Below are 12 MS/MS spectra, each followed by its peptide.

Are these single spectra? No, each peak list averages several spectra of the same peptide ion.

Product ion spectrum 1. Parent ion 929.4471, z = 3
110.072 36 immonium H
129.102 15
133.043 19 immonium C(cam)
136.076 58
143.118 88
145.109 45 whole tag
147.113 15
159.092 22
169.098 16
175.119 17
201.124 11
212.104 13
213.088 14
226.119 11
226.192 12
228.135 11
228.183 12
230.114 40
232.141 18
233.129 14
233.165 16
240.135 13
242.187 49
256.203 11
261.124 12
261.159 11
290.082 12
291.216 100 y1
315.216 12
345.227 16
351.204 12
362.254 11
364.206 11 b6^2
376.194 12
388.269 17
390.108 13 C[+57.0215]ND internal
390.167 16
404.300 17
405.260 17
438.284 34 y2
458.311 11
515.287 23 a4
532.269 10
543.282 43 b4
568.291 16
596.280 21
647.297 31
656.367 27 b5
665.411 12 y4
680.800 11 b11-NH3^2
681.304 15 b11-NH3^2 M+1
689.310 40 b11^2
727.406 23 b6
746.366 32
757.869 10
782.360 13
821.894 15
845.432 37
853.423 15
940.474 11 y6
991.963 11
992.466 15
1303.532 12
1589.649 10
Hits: {"[+144.1021]-GFGHIAFNC[+57.0215]NDVIEQC[+57.0215]DNLFK[+144.1021]": 0.90}
Formula: C117[13C]6H184N32[15N]2O36S2; Matched intensity: 34%; Cleavages seen: 8 of 20

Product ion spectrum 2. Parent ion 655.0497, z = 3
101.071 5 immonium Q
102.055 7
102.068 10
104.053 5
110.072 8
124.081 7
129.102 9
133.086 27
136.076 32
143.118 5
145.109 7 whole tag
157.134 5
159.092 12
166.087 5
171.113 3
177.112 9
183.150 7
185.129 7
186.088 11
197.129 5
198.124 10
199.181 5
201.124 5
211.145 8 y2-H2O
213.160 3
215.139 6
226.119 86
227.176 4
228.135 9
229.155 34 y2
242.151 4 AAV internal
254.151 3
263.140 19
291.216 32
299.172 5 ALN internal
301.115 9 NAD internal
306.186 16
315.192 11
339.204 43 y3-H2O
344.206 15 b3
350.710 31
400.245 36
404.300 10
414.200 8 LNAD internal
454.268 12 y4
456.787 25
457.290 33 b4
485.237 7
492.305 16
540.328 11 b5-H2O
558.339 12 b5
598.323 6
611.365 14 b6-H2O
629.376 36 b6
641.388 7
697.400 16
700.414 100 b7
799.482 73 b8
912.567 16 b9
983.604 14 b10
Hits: {"[+144.1021]-GAAITAAVIALNADIPQLP": 0.99}
Formula: C86[13C]3H151N22[15N]O26; Matched intensity: 46%; Cleavages seen: 10 of 18

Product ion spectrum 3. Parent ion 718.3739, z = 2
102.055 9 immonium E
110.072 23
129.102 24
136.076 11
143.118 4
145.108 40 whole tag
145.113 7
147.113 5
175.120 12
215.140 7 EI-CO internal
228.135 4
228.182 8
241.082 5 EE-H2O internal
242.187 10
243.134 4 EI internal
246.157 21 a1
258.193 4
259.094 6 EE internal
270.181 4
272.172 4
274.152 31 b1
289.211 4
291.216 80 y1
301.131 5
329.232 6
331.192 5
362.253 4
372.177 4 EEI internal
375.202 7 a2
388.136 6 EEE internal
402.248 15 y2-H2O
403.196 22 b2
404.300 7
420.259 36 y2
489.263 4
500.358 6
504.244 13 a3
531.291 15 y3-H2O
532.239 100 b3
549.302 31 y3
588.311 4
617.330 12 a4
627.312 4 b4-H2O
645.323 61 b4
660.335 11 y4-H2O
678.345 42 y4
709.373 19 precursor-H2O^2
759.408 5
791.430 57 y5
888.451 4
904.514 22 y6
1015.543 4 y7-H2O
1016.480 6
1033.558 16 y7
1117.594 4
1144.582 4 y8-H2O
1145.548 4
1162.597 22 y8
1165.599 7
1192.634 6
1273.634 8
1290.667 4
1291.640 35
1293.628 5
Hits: {"[+144.1021]-EEEILEEEK[+144.1021]": 0.99}
Formula: C56[13C]6H102N12[15N]2O24; Matched intensity: 74%; Cleavages seen: 8 of 8

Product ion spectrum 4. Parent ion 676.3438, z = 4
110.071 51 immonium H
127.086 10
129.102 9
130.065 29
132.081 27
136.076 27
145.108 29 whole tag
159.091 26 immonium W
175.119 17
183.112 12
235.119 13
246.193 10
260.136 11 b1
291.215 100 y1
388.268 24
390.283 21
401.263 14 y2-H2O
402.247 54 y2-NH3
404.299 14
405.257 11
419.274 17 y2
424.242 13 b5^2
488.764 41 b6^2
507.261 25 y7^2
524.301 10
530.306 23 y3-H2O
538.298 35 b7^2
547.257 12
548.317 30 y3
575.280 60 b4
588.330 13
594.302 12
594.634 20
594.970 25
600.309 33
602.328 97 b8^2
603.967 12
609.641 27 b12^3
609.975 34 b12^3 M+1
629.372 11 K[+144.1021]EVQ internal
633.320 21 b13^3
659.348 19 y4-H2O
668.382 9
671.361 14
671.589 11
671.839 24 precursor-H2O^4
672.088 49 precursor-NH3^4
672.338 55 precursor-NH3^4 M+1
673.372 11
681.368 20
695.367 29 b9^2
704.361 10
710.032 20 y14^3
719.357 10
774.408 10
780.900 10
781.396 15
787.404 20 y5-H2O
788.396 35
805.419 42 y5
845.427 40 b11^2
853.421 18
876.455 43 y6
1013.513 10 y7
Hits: {"[+144.1021]-DSLDK[+144.1021]EVQWWNHAQEEQK[+144.1021]": 0.99}
Formula: C111[13C]9H180N31[15N]3O37; Matched intensity: 67%; Cleavages seen: 13 of 17

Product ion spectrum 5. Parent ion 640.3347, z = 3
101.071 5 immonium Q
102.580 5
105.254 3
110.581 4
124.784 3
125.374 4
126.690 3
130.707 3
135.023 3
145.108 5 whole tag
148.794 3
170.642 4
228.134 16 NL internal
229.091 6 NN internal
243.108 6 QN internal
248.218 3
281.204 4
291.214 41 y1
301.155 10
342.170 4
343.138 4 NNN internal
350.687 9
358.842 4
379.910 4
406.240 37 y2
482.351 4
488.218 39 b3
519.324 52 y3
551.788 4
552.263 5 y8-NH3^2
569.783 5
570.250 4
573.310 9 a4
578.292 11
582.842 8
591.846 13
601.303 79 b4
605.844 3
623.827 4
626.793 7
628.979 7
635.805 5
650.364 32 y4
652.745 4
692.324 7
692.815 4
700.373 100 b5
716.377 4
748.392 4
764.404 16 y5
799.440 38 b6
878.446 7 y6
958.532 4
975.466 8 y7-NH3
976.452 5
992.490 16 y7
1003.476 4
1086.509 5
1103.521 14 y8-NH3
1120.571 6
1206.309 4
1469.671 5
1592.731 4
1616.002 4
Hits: {"[+144.1021]-DNNLVVQNNNMLDK[+144.1021]": 0.99}
Formula: C74[13C]6H135N23[15N]2O27S; Matched intensity: 72%; Cleavages seen: 11 of 13

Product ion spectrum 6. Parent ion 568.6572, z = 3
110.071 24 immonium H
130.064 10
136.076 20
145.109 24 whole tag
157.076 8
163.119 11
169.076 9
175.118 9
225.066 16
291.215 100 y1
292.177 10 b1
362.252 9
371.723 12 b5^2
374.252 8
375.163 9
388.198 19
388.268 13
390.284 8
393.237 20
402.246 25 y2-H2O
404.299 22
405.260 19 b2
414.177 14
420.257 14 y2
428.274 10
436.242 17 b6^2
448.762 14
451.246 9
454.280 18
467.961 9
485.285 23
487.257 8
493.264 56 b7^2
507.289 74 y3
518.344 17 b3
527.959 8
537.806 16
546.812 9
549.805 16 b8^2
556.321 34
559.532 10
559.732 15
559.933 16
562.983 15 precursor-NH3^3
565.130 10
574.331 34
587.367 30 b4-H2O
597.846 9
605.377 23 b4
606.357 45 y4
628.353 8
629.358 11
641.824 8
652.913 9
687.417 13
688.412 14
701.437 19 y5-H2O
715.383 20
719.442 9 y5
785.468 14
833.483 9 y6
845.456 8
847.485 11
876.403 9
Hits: {"[+144.1021]-FIISHENLVSEK[+144.1021]": 0.99}
Formula: C72[13C]6H126N18[15N]2O22; Matched intensity: 49%; Cleavages seen: 11 of 11

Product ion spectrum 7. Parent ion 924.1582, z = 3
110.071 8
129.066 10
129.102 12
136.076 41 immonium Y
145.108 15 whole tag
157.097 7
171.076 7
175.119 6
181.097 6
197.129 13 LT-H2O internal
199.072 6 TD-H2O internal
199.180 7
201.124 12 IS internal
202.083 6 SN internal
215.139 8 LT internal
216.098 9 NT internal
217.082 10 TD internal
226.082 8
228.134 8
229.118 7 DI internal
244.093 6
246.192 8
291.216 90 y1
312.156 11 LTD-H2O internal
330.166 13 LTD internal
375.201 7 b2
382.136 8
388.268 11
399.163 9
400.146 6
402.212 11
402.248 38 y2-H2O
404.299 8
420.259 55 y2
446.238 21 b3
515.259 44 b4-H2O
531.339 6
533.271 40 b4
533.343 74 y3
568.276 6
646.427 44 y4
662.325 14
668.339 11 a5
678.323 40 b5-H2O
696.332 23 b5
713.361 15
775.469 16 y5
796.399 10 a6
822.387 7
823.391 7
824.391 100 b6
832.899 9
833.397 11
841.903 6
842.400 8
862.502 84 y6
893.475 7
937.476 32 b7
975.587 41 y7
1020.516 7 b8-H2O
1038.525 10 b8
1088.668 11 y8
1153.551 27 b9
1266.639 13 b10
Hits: {"[+144.1021]-ETASYQLTDISNNTLISEIIEK[+144.1021]": 0.99}
Formula: C115[13C]6H200N28[15N]2O43; Matched intensity: 80%; Cleavages seen: 17 of 21

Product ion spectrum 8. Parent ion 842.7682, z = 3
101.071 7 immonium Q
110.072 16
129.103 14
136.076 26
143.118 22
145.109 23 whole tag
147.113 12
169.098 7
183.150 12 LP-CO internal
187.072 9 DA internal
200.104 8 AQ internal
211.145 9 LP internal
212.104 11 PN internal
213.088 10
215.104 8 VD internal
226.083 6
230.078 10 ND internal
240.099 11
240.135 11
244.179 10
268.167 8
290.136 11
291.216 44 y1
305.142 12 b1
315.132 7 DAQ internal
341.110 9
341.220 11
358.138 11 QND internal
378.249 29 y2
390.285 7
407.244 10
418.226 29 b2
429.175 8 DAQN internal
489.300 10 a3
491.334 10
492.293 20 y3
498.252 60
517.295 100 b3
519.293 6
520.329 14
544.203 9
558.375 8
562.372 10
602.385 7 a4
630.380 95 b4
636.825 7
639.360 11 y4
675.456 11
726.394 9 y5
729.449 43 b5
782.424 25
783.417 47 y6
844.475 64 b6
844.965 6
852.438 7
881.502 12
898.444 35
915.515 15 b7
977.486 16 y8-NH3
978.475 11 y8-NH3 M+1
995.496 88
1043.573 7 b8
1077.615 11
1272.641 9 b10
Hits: {"[+144.1021]-C[+57.0215]LVIVDAQNDFLPNGSFNSK[+144.1021]": 0.99}
Formula: C106[13C]6H176N28[15N]2O34S; Matched intensity: 57%; Cleavages seen: 15 of 19

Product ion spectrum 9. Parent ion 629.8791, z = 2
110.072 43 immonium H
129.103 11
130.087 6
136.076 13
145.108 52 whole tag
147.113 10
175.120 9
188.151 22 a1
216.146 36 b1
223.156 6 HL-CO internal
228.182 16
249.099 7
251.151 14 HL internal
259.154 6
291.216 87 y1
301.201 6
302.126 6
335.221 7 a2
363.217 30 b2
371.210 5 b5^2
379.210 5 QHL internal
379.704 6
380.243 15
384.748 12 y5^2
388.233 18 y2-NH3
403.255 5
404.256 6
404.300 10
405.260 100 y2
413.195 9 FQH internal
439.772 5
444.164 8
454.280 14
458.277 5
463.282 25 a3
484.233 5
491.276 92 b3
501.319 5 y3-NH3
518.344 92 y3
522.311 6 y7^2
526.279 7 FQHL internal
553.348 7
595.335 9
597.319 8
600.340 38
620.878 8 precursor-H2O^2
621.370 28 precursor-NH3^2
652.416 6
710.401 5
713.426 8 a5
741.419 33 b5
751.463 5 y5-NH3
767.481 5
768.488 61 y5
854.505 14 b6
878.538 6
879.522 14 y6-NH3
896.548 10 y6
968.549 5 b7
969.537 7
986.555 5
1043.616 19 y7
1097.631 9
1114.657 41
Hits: {"[+144.1021]-AFQHLINK[+144.1021]": 0.99}
Formula: C53[13C]6H95N15[15N]2O13; Matched intensity: 74%; Cleavages seen: 6 of 7

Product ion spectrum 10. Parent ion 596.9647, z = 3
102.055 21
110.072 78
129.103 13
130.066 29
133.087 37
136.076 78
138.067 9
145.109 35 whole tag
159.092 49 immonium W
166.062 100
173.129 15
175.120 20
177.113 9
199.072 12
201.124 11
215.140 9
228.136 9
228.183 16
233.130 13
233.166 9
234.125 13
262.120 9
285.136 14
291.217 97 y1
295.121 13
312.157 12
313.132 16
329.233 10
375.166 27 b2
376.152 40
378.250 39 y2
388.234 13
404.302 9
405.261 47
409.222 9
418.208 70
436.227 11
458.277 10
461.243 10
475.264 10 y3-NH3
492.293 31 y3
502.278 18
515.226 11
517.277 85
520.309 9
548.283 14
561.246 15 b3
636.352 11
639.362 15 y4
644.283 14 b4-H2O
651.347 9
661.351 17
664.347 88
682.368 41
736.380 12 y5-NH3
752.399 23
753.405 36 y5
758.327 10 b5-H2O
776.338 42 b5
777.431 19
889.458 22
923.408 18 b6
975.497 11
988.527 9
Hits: {"[+144.1021]-DDWTNFINFNSK[+144.1021]": 0.99}
Formula: C76[13C]6H117N19[15N]2O24; Matched intensity: 28%; Cleavages seen: 9 of 11

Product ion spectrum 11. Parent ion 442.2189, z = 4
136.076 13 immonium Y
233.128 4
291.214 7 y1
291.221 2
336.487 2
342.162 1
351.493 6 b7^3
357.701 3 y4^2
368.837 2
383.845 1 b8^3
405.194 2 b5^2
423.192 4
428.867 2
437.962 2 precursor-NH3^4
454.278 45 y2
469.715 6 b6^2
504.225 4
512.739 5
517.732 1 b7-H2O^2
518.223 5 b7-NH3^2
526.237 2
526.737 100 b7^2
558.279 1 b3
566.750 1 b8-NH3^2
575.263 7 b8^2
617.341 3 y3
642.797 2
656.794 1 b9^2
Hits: {"[+144.1021]-EFHHNENPYYK[+144.1021]": 0.99}
Formula: C76[13C]6H112N20[15N]2O22; Matched intensity: 88%; Cleavages seen: 7 of 10

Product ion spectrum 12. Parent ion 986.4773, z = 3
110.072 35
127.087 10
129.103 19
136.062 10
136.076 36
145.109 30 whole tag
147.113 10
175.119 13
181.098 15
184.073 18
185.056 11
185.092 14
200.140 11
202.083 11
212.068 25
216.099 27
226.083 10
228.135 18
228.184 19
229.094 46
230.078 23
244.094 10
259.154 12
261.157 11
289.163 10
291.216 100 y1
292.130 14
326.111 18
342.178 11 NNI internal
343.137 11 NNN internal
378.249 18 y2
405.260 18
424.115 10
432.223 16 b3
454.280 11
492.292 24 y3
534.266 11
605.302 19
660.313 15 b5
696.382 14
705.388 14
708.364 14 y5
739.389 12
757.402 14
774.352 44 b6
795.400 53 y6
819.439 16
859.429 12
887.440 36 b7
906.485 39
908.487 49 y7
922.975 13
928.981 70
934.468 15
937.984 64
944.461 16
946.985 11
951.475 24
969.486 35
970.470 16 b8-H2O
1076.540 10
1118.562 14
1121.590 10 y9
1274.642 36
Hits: {"[+144.1021]-ATDNNNITTTTDNTNTNVISTDNSK[+144.1021]": 0.90}
Formula: C112[13C]6H197N35[15N]2O51; Matched intensity: 32%; Cleavages seen: 11 of 24

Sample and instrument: Organism: Plasmodium falciparum. The technique used to fragment the peptides was HCD.